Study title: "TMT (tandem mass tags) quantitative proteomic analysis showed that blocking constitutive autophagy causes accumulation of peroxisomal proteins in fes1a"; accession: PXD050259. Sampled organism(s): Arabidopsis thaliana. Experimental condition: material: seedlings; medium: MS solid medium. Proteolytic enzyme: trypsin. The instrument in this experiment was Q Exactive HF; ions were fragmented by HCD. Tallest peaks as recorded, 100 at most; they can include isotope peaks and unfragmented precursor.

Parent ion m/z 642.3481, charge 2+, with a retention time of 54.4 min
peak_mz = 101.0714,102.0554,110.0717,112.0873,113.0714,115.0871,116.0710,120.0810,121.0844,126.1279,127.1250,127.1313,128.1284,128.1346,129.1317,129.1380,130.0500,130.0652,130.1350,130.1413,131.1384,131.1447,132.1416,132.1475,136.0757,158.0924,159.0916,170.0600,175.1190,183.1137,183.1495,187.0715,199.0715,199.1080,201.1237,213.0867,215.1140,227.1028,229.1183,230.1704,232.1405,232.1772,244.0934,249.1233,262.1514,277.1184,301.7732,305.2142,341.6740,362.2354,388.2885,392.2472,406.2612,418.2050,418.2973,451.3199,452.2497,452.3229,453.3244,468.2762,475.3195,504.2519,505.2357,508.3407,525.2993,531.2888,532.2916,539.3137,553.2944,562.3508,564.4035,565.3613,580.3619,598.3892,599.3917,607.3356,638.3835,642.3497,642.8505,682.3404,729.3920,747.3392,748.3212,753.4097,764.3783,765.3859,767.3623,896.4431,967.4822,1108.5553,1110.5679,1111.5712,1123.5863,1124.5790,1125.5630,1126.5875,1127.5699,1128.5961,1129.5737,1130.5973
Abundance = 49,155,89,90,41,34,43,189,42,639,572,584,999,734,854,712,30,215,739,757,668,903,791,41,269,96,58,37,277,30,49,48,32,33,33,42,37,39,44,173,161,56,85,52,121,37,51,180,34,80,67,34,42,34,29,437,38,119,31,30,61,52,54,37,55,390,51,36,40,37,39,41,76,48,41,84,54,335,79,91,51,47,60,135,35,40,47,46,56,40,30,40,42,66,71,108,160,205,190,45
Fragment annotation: 175.1190 is y1 +R | 232.1405 is y2 +G | 418.2050 is y4 +GE | 531.2888 is y5 +L | 362.2354 is b1 +[+304.2071]-G | 475.3195 is b2 +I | 638.3835 is b3 +Y | 753.4097 is b4 +D | 158.0924 is y1-NH3 | 215.1140 is y2-NH3 | 642.3497 is p++ | 244.0934 is GEG internal | 102.0554 is Imm-E | 112.0873 is Imm-R-NH3 | 136.0757 is Imm-Y | 305.2142 is cleaved tag | 126.1279 is reporter ion | 127.1250 is reporter ion | 127.1313 is reporter ion | 128.1284 is reporter ion | 128.1346 is reporter ion | 129.1317 is reporter ion | 129.1380 is reporter ion | 130.1350 is reporter ion | 130.1413 is reporter ion | 131.1384 is reporter ion | 131.1447 is reporter ion | 132.1416 is reporter ion | 132.1475 is reporter ion | 532.2916 is y5 M+1 | 642.8505 is p++ M+1
Proposed peptide: [+304.2071]-GIYDLGEGR - near certain
Monoisotopic mass: 1282.6842 Da; Mass error: -2.0 ppm; Intensity explained: 71%; Bond coverage: 7 of 8; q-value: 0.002; Measured neutral mass: 1282.682 Da